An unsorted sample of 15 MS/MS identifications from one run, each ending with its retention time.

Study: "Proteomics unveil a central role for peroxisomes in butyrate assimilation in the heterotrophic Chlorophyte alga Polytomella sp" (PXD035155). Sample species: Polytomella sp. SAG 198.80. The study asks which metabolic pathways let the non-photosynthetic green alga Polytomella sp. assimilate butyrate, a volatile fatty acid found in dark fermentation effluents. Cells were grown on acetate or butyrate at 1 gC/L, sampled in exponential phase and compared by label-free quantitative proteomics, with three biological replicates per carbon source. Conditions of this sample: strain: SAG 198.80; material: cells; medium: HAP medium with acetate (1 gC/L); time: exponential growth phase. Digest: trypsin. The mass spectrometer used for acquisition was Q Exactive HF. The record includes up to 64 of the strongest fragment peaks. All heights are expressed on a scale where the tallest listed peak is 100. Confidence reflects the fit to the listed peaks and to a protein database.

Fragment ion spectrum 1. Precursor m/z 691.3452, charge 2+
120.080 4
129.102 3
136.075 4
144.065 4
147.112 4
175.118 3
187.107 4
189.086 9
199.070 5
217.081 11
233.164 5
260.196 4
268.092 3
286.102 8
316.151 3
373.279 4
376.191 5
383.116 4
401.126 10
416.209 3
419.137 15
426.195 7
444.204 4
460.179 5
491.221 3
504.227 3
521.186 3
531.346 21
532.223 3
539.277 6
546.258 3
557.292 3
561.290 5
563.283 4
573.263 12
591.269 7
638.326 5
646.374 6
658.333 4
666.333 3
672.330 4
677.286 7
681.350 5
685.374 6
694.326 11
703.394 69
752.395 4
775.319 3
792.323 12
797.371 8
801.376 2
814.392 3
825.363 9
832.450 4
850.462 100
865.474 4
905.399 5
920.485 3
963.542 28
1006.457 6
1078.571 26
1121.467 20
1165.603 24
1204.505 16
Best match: DTSDLFGDGTLIK - high
Identified fragments: 120.080 -> F immonium, 129.102 -> y1-H2O, 147.112 -> y1, 189.086 -> a2, 199.070 -> b2-H2O, 217.081 -> b2, 260.196 -> y2, 286.102 -> b3-H2O, 316.151 -> internal SDL, 373.279 -> y3, 401.126 -> b4-H2O, 419.137 -> b4, 504.227 -> a5, 531.346 -> y5, 532.223 -> b5, 646.374 -> y6, 703.394 -> y7, 832.450 -> y8-H2O, 850.462 -> y8, 963.542 -> y9, 1078.571 -> y10, 1165.603 -> y11
Eluted at 39.7 min

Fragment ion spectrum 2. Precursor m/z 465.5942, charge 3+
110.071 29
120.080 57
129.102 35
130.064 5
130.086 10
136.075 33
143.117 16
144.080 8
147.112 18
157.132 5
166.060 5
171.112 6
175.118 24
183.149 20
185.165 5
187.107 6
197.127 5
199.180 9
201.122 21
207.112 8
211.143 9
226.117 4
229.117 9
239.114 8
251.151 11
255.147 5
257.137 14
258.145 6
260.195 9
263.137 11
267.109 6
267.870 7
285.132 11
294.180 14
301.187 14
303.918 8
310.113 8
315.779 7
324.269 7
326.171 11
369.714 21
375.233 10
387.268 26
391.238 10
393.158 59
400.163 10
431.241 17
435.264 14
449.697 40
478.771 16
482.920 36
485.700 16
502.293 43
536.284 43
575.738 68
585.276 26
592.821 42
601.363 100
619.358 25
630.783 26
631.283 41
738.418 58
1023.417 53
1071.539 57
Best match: LPIDAFHVDLVR - high
Identified fragments: 110.071 -> H immonium, 120.080 -> F immonium, 175.118 -> y1, 183.149 -> a2, 201.122 -> internal ID-CO, 211.143 -> b2, 229.117 -> internal ID, 257.137 -> internal FH-CO, 285.132 -> internal FH, 301.187 -> y5^2, 326.171 -> internal PID, 369.714 -> y6^2, 387.268 -> y3, 478.771 -> y8^2, 502.293 -> y4, 536.284 -> y9^2, 592.821 -> y10^2, 601.363 -> y5, 738.418 -> y6, 1071.539 -> y9
Eluted at 41.7 min

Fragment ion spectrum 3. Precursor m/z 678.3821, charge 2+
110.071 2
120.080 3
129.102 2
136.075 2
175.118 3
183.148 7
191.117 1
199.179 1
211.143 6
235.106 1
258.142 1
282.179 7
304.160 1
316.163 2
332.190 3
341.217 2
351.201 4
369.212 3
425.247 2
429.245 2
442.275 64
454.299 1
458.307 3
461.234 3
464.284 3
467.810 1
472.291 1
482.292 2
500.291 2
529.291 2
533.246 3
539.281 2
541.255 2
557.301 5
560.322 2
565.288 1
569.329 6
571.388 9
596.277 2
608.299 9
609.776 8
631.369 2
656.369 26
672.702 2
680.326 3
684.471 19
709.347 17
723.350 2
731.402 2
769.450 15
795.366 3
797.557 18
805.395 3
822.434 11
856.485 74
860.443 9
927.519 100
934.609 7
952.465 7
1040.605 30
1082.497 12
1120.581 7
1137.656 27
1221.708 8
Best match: FAPLASIVDPAVR - high
Identified fragments: 120.080 -> F immonium, 175.118 -> y1, 183.148 -> internal PL-CO, 191.117 -> a2, 211.143 -> internal PL, 282.179 -> internal APL, 316.163 -> b3, 369.212 -> internal PLAS, 425.247 -> y4-NH3, 429.245 -> b4, 442.275 -> y4, 482.292 -> internal PLASI, 557.301 -> y5, 560.322 -> y11-H2O^2, 569.329 -> y11^2, 656.369 -> y6, 769.450 -> y7, 856.485 -> y8, 927.519 -> y9, 1040.605 -> y10, 1137.656 -> y11
Apparently also in the isolation window: AGLSSLYQDGSMLTFEGQK (3+), giving 332.190 -> y3, 461.234 -> y4, 608.299 -> y5, 709.347 -> y6, 822.434 -> y7
Eluted at 44.7 min

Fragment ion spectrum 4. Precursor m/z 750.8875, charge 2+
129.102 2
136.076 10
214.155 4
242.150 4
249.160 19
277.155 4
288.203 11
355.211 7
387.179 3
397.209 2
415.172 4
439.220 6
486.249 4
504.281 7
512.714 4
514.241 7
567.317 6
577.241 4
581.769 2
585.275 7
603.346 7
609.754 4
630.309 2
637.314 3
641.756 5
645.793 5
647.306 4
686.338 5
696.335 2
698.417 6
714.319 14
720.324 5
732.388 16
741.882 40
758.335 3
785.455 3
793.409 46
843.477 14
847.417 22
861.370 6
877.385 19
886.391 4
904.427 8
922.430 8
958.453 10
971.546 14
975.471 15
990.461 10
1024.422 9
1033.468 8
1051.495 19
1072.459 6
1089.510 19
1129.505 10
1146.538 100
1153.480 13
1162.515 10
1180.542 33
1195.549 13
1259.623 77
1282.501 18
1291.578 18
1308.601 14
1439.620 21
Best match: QLIGNQDEVTDLR - high
Identified fragments: 214.155 -> a2, 242.150 -> b2, 288.203 -> y2, 504.281 -> y4, 603.346 -> y5, 630.309 -> y11^2, 732.388 -> y6, 741.882 -> precursor-H2O^2, 847.417 -> y7, 958.453 -> y8-NH3, 975.471 -> y8, 1089.510 -> y9, 1129.505 -> y10-NH3, 1146.538 -> y10, 1195.549 -> b11-H2O, 1259.623 -> y11
Eluted at 23.2 min

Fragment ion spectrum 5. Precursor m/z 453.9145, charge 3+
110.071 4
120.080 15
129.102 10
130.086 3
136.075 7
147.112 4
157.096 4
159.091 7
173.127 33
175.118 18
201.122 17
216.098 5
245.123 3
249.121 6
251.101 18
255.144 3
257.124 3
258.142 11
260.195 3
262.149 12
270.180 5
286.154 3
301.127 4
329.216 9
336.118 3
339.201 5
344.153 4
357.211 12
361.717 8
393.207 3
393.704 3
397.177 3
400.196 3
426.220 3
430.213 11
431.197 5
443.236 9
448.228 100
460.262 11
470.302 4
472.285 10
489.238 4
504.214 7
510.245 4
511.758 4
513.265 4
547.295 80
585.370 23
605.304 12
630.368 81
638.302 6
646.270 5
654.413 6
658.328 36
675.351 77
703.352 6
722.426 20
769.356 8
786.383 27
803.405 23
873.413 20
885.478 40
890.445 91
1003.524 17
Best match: SLGVLSQQVWSR - high
Identified fragments: 129.102 -> internal GV-CO, 157.096 -> internal GV, 159.091 -> W immonium, 173.127 -> a2, 175.118 -> y1, 201.122 -> b2, 216.098 -> internal SQ, 245.123 -> y2-NH3, 257.124 -> internal QQ, 258.142 -> b3, 262.149 -> y2, 270.180 -> internal LGV, 286.154 -> internal VW, 329.216 -> a4, 339.201 -> b4-H2O, 344.153 -> internal SQQ, 357.211 -> b4, 393.207 -> y6-H2O^2, 430.213 -> y3-H2O, 431.197 -> y3-NH3, 448.228 -> y3, 547.295 -> y4, 658.328 -> y5-NH3, 675.351 -> y5, 786.383 -> y6-NH3, 803.405 -> y6, 873.413 -> y7-NH3, 890.445 -> y7, 1003.524 -> y8
Eluted at 34.7 min

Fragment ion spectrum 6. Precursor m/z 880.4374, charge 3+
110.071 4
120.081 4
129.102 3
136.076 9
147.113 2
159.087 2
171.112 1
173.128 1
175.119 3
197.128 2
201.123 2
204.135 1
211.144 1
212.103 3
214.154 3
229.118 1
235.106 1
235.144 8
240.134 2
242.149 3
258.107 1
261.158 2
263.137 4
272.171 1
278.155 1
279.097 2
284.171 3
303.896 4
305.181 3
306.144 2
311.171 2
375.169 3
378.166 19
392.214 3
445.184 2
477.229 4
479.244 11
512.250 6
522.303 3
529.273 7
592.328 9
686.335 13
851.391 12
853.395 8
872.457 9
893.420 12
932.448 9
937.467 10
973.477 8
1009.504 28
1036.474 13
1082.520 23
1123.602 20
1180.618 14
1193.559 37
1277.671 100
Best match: VYDVTEFLEEHPGGFDVIISSTGK - high
Identified fragments: 110.071 -> H immonium, 120.081 -> F immonium, 129.102 -> y1-H2O, 136.076 -> Y immonium, 147.113 -> y1, 173.128 -> internal VT-CO, 201.123 -> internal VT, 204.135 -> y2, 212.103 -> internal PGG, 235.144 -> a2, 261.158 -> internal FL, 263.137 -> b2, 279.097 -> internal YD, 305.181 -> y3, 378.166 -> b3, 392.214 -> y4, 477.229 -> b4, 479.244 -> y5, 592.328 -> y6, 1123.602 -> y11, 1180.618 -> y12, 1277.671 -> y13
Eluted at 54.5 min

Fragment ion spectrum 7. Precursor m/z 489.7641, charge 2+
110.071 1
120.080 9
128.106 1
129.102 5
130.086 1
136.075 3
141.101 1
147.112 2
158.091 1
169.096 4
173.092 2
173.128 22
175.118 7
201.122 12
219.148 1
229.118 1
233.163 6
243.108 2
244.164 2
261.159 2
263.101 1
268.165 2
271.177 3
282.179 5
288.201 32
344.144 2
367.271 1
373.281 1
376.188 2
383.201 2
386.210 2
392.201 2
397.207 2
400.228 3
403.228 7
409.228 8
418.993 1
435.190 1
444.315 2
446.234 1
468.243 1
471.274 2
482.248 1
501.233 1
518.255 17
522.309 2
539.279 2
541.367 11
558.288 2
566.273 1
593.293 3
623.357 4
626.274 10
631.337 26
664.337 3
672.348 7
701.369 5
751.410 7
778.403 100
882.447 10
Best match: SIFIDDLR - high
Identified fragments: 120.080 -> F immonium, 158.091 -> y1-NH3, 173.128 -> a2, 175.118 -> y1, 201.122 -> b2, 229.118 -> internal ID, 233.163 -> internal IF-CO, 261.159 -> internal IF, 271.177 -> y2-NH3, 288.201 -> y2, 344.144 -> internal IDD, 403.228 -> y3, 501.233 -> y4-NH3, 518.255 -> y4, 558.288 -> b5-H2O, 631.337 -> y5, 778.403 -> y6
Eluted at 33.7 min

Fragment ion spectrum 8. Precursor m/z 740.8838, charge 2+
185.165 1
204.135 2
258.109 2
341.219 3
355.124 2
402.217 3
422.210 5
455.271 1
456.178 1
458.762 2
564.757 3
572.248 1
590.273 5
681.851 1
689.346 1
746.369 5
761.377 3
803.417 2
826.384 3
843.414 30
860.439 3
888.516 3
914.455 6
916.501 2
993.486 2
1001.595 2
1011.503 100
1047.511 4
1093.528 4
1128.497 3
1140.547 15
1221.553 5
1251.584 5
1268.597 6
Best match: LVQEPAPGVSAC[Carbamidomethyl]PR - high
Identified fragments: 185.165 -> a2, 258.109 -> internal QE, 341.219 -> b3, 422.210 -> y8^2, 572.248 -> internal PGVSAC[Carbamidomethyl], 590.273 -> y5, 689.346 -> y6, 746.369 -> y7, 826.384 -> y8-NH3, 843.414 -> y8, 914.455 -> y9, 993.486 -> y10-H2O, 1011.503 -> y10, 1140.547 -> y11, 1251.584 -> y12-NH3, 1268.597 -> y12
Eluted at 13.6 min

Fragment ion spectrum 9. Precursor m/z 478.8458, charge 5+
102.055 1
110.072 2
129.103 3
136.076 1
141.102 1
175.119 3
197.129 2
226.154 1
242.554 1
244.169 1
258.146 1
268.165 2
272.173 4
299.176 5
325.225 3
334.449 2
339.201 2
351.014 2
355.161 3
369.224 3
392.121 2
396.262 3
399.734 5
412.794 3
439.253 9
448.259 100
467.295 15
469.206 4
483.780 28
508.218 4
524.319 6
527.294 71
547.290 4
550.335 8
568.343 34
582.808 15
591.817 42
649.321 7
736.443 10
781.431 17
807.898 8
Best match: KPVAATPAGENGDESAPTTARPPR - high
Identified fragments: 102.055 -> E immonium, 175.119 -> y1, 197.129 -> internal PV, 226.154 -> b2, 268.165 -> internal PVA, 272.173 -> y2, 299.176 -> y8^3, 325.225 -> b3, 339.201 -> internal PVAA, 355.161 -> internal PAGE, 369.224 -> y3, 396.262 -> b4, 399.734 -> y7^2, 439.253 -> y8-H2O^2, 448.259 -> y8^2, 467.295 -> b5, 469.206 -> internal PAGEN, 483.780 -> y9^2, 527.294 -> y10^2, 547.290 -> b12^2, 550.335 -> b6-H2O, 568.343 -> b6, 582.808 -> y11-H2O^2, 591.817 -> y11^2, 649.321 -> y12^2, 736.443 -> b8, 781.431 -> y7-NH3
Eluted at 10.9 min

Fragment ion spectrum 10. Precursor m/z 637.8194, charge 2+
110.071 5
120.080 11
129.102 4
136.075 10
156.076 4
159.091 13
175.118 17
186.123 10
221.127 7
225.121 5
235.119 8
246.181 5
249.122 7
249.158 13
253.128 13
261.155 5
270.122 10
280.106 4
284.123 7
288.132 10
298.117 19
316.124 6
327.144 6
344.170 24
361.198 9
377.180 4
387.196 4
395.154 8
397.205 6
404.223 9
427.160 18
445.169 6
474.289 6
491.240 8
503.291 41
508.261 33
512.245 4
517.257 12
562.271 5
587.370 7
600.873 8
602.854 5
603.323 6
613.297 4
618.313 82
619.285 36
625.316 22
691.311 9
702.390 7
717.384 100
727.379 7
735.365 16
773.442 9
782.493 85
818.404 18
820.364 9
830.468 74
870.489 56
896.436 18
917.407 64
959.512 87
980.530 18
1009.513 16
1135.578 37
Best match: EWEIVDVATGR - high
Identified fragments: 159.091 -> W immonium, 175.118 -> y1, 288.132 -> a2, 298.117 -> b2-H2O, 316.124 -> b2, 387.196 -> y4-NH3, 404.223 -> y4, 427.160 -> b3-H2O, 445.169 -> b3, 503.291 -> y5, 618.313 -> y6, 717.384 -> y7, 830.468 -> y8, 959.512 -> y9
Eluted at 39.9 min

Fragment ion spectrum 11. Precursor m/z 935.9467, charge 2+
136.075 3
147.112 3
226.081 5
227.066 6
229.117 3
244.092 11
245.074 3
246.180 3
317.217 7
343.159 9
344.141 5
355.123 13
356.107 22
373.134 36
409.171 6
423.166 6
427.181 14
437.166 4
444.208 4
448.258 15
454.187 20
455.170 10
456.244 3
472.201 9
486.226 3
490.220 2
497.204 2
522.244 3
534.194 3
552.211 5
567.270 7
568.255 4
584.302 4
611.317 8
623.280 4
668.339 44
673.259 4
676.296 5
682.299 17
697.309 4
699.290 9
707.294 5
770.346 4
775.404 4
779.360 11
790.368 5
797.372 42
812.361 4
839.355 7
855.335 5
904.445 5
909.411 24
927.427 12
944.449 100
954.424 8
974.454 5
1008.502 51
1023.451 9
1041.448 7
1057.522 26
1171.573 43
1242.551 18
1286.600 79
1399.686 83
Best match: QDEVLDNIFEGYMAVK - high
Identified fragments: 136.075 -> Y immonium, 147.112 -> y1, 226.081 -> b2-H2O, 227.066 -> b2-NH3, 229.117 -> internal EV, 244.092 -> b2, 245.074 -> internal DE, 246.180 -> y2, 317.217 -> y3, 343.159 -> internal LDN, 344.141 -> internal DEV, 355.123 -> b3-H2O, 356.107 -> b3-NH3, 373.134 -> b3, 423.166 -> internal GYMA, 444.208 -> a4, 448.258 -> y4, 454.187 -> b4-H2O, 455.170 -> b4-NH3, 456.244 -> internal LDNI, 472.201 -> b4, 497.204 -> internal FEGY, 567.270 -> b5-H2O, 568.255 -> b5-NH3, 611.317 -> y5, 668.339 -> y6, 682.299 -> b6-H2O, 797.372 -> y7, 927.427 -> b8, 944.449 -> y8, 1057.522 -> y9, 1171.573 -> y10, 1242.551 -> b11-H2O, 1286.600 -> y11, 1399.686 -> y12
Eluted at 55.0 min

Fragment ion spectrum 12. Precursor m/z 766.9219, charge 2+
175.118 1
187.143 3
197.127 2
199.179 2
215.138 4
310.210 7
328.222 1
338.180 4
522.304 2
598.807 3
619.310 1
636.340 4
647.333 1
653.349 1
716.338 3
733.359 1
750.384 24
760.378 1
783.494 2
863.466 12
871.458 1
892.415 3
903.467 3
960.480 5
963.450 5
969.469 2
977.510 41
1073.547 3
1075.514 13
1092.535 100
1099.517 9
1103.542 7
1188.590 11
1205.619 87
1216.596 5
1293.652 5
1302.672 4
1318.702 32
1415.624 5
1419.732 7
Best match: ITIIDNLNNSFIR - high
Identified fragments: 175.118 -> y1, 187.143 -> a2, 197.127 -> b2-H2O, 215.138 -> b2, 310.210 -> b3-H2O, 328.222 -> b3, 522.304 -> y4, 619.310 -> y5-NH3, 636.340 -> y5, 653.349 -> b6-NH3, 733.359 -> y6-NH3, 750.384 -> y6, 863.466 -> y7, 960.480 -> y8-NH3, 977.510 -> y8, 1075.514 -> y9-NH3, 1092.535 -> y9, 1188.590 -> y10-NH3, 1205.619 -> y10, 1318.702 -> y11
Eluted at 44.7 min

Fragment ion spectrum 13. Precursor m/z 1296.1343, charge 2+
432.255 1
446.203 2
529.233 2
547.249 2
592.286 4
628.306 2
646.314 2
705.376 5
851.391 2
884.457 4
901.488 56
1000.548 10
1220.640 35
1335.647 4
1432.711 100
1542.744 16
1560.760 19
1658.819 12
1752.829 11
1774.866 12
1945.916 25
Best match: NIAM[Oxidation]TVGNDVQPDGYVPVIC[Carbamidomethyl]GLSR - high
Identified fragments: 432.255 -> y4, 446.203 -> b4, 529.233 -> b5-H2O, 547.249 -> b5, 592.286 -> y5, 628.306 -> b6-H2O, 646.314 -> b6, 705.376 -> y6, 884.457 -> y8-NH3, 901.488 -> y8, 1000.548 -> y9, 1220.640 -> y11, 1335.647 -> y12, 1432.711 -> y13, 1542.744 -> y14-H2O, 1560.760 -> y14, 1774.866 -> y16, 1945.916 -> y18
Eluted at 44.6 min

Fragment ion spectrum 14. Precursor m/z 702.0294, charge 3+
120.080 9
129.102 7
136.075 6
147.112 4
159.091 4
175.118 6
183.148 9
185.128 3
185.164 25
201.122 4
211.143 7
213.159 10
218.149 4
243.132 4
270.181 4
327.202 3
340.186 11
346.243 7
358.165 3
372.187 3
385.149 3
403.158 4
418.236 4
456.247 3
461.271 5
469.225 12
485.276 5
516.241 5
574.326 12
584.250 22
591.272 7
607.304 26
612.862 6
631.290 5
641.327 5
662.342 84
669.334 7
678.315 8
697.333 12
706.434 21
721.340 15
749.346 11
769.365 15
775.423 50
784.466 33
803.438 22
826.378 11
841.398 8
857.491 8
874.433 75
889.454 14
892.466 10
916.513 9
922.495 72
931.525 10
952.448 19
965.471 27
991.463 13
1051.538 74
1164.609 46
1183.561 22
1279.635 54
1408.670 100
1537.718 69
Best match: VIGSPLEEDLEFISNDKAK - high
Identified fragments: 120.080 -> F immonium, 129.102 -> y1-H2O, 147.112 -> y1, 183.148 -> internal PL-CO, 185.164 -> a2, 201.122 -> y2-NH3, 211.143 -> internal PL, 213.159 -> b2, 218.149 -> y2, 243.132 -> internal LE, 270.181 -> b3, 340.186 -> internal PLE, 346.243 -> y3, 461.271 -> y4, 469.225 -> internal PLEE, 584.250 -> internal PLEED, 662.342 -> y6, 697.333 -> internal PLEEDL, 769.365 -> y13^2, 775.423 -> y7, 874.433 -> y15^2, 922.495 -> y8, 1051.538 -> y9, 1164.609 -> y10, 1279.635 -> y11, 1408.670 -> y12, 1537.718 -> y13
Eluted at 45.1 min

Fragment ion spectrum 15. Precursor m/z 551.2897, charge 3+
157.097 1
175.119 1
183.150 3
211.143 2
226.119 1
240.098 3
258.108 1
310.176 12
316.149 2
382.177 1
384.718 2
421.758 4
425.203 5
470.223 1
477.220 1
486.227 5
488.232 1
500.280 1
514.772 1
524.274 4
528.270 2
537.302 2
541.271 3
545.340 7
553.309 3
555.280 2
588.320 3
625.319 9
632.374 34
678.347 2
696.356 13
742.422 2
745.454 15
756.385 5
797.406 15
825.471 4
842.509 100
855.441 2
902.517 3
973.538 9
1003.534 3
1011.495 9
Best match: SPQSLKDVTATVDYK - high
Identified fragments: 157.097 -> a2, 310.176 -> y2, 316.149 -> internal DVT, 382.177 -> b4-H2O, 425.203 -> y3, 524.274 -> y4, 625.319 -> y5, 678.347 -> y6-H2O, 696.356 -> y6, 756.385 -> b7, 797.406 -> y7, 855.441 -> b8, 1011.495 -> y9
Eluted at 18.8 min